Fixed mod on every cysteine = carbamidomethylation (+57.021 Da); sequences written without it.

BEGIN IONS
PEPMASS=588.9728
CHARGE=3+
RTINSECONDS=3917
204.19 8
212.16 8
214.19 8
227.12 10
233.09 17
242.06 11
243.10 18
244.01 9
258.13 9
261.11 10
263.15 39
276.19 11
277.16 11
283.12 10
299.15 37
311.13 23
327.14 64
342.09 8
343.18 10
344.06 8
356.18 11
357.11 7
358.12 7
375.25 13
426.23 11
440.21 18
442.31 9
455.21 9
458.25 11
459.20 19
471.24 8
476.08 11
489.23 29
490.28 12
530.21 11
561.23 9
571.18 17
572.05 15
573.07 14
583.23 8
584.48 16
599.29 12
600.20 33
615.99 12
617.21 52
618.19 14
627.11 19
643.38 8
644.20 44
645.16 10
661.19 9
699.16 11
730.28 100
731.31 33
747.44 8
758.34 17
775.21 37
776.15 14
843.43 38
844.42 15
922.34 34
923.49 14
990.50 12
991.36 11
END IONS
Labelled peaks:
276.19 y2 +EK
375.25 y3 +V
489.23 y4 +N
617.21 y5 +Q
730.28 y6 +L
843.43 y7 +I
990.50 y8 +F
561.23 y9++ +M
212.16 b2 +NP
311.13 b3 +V
458.25 b4 +F
644.20 b6 +DA
775.21 b7 +M
922.34 b8 +F
358.12 y3-NH3
471.24 y4-H2O
600.20 y5-NH3
283.12 a3
583.23 parent-H2O+++
490.28 y4 iso1
618.19 y5 iso1
645.16 b6 iso1
731.31 y6 iso1
776.15 b7 iso1
844.42 y7 iso1
923.49 b8 iso1
Call: NPVFDAMFILQNVEK 99%
Modified residues: none; Chemical formula: C81H125N19O23S; Theoretical neutral mass: 1763.8916 Da; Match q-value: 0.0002; From protein: Plipastatin synthase subunit A (ppsA, P39845); Protein positions: 1381-1395; Protein's organism: Bacillus subtilis; Observed mass: 1763.897 Da; Order not fixed by the main ion series: N1-P2, D5-A6, E14-K15

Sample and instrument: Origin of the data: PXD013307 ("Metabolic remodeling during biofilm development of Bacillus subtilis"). The sample was obtained from Bacillus subtilis subsp. subtilis NCIB 3610 = ATCC 6051 = DSM 10. Sample details: strain: NCIB 3610; material: pellicle biofilm cells; time: 28 h. Peptides were generated by digestion with trypsin. Fragmented using HCD. Low-resolution MS/MS; allow 0.5 m/z on fragment masses.